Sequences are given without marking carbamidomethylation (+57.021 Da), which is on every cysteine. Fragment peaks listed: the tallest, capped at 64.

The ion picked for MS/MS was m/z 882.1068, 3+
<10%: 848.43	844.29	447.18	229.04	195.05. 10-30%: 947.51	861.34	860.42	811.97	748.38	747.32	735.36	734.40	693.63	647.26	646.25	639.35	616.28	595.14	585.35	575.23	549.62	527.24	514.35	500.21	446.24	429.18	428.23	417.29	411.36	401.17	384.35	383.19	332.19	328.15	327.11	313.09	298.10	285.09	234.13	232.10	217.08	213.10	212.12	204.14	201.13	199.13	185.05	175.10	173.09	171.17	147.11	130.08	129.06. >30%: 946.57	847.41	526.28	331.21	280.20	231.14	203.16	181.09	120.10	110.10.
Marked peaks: 110.10 (imm. H), 120.10 (imm. F), 175.10 (y1), 195.05 (b2-NH3), 212.12 (b2), 327.11 (b3), 734.40 (y6), 847.41 (y7), 848.43 (y7 iso1), 946.57 (y8), 947.51 (y8 iso1)
Sequences that fit:
#1 NPDMEKDCPTIIHFVLANINFR, 0.90
Modified residues: only the fixed ones; Calculated mass: 2643.2938 Da; Intensity explained: 18%; Bonds covered: 6 of 21; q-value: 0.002

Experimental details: The digestion used trypsin. Run on Orbitrap Fusion Lumos. Fragment tolerance: 0.5 m/z.